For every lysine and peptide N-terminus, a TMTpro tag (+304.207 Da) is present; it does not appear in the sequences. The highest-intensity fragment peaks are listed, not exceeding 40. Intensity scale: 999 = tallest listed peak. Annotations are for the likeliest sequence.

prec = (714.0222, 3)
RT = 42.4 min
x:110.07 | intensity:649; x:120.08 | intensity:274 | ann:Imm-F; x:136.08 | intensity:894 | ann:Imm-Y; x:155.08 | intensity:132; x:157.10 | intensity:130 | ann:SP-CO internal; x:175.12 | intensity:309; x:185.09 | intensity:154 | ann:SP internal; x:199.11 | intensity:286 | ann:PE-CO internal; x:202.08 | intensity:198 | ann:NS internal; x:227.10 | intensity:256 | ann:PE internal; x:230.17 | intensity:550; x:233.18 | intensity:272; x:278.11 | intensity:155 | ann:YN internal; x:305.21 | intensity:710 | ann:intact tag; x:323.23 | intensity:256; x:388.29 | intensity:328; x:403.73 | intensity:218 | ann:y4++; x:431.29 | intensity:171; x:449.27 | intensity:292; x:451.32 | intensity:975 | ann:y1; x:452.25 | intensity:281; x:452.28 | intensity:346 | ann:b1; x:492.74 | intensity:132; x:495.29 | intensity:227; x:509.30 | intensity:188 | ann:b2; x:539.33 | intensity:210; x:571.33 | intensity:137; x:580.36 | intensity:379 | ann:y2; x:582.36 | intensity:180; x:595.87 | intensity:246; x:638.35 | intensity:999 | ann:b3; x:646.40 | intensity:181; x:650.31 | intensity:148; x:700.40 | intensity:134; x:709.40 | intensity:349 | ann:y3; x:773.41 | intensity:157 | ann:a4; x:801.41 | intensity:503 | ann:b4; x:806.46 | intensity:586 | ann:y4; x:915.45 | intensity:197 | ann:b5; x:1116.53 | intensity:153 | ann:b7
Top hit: FGEYNSNMSPEEK (99%)
Formula: C81[13C]14H144N18[15N]4O31S | Error: +0.4 ppm | Share of listed intensity explained: 63% | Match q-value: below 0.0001 | Species: Homo sapiens | Measured neutral mass: 2139.045 Da | Residues whose order the peaks leave open: S6-N7, M8-S9

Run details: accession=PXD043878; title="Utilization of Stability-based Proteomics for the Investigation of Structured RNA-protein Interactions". Source species: Homo sapiens. Sample details: strain: LNCaP; material: nuclear lysate. The enzyme used for digestion was trypsin. The peptide ions were fragmented by HCD; the mass spectrometer was Orbitrap Exploris 480.